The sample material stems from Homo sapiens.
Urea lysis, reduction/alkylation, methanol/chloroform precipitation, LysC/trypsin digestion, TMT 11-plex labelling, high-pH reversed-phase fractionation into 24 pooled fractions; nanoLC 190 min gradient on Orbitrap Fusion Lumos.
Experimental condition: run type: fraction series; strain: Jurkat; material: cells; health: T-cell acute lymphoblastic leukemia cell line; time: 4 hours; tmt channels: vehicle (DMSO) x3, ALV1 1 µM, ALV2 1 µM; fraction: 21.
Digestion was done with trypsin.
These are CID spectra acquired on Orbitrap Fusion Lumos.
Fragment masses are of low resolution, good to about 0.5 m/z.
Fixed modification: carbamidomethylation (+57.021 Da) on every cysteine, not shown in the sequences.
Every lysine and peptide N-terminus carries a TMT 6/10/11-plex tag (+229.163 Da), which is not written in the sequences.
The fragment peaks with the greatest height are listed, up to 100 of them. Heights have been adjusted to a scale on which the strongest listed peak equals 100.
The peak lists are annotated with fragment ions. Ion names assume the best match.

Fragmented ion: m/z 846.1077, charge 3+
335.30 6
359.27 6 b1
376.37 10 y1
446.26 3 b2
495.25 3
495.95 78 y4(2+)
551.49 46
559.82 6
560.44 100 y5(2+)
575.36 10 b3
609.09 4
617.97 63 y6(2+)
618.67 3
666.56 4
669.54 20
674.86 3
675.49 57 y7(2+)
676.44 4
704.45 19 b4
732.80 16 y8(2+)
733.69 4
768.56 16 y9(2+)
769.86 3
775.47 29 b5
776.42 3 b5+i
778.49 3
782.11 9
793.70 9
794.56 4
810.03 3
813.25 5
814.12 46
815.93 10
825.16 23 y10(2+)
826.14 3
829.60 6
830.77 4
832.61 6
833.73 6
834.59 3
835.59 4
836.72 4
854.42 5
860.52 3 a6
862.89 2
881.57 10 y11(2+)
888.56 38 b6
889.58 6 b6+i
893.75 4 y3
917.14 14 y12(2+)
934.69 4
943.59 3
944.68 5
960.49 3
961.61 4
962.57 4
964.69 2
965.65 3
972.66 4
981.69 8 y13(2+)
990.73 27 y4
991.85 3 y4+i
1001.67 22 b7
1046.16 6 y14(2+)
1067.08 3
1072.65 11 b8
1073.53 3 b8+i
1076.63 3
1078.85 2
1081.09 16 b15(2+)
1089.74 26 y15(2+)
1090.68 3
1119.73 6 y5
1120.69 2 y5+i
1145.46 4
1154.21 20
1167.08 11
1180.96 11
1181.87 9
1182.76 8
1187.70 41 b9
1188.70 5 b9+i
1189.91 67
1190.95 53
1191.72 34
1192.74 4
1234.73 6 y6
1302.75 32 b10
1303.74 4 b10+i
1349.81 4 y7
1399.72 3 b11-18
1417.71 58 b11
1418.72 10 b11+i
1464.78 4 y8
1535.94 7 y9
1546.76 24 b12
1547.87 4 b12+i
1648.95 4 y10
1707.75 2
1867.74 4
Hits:
* ESEEAILADDDEPCKK, very high
Modified residues: only the fixed ones; Elemental formula: C99[13C]12H181N22[15N]3O39S; Precursor error: +1.2 ppm; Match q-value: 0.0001; Measured neutral mass: 2535.301 Da